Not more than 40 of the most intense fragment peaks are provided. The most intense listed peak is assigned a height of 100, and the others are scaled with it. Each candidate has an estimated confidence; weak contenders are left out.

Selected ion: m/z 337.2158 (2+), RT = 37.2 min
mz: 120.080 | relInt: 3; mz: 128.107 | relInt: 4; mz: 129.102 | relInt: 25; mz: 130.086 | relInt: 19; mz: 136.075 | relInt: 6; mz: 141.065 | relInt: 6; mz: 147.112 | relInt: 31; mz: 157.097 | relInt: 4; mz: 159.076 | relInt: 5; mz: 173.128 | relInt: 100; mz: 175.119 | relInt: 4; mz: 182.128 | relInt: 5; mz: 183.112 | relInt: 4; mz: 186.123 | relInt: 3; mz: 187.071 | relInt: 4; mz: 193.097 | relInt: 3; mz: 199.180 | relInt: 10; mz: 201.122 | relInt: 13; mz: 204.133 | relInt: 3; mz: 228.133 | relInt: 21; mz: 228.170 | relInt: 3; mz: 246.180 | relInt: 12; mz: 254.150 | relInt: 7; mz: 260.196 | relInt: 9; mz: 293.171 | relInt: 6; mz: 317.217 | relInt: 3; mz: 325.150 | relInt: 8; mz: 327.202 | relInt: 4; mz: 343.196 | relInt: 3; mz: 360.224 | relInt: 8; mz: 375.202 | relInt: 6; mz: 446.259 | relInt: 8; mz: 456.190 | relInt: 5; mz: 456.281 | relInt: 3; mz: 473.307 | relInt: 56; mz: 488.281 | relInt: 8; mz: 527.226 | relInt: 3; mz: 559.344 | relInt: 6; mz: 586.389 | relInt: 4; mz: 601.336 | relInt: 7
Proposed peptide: SLVGLGK
Conf.: 80%
Close rivals: LSAALAK (15%)
Neutral mass: 672.417 Da
Assignments (top candidate): 147.11 is y1, 204.13 is y2, 317.22 is y3, 473.31 is y5, 586.39 is y6, 201.12 is b2, 129.10 is y1-H2O, 130.09 is y1-NH3, 186.12 is y2-H2O, 456.28 is y5-NH3, 183.11 is b2-H2O, 173.13 is a2, 157.10 is internal VG, 228.13 is internal GLG, 327.20 is internal VGLG

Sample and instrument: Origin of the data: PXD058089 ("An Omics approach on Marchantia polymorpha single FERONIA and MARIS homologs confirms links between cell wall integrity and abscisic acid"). Sample from Marchantia polymorpha. Sample details: run type: fraction series; material: thallus with rhizoids; pooled conditions: Tak-1, Tak-2, Mpfer-1, Mpmri-1; extract: strong cation exchange fractionation; fraction: SCX fraction 5. Proteins were cut into peptides with trypsin. Tandem mass spectra were obtained on Q Exactive Plus by means of HCD fragmentation.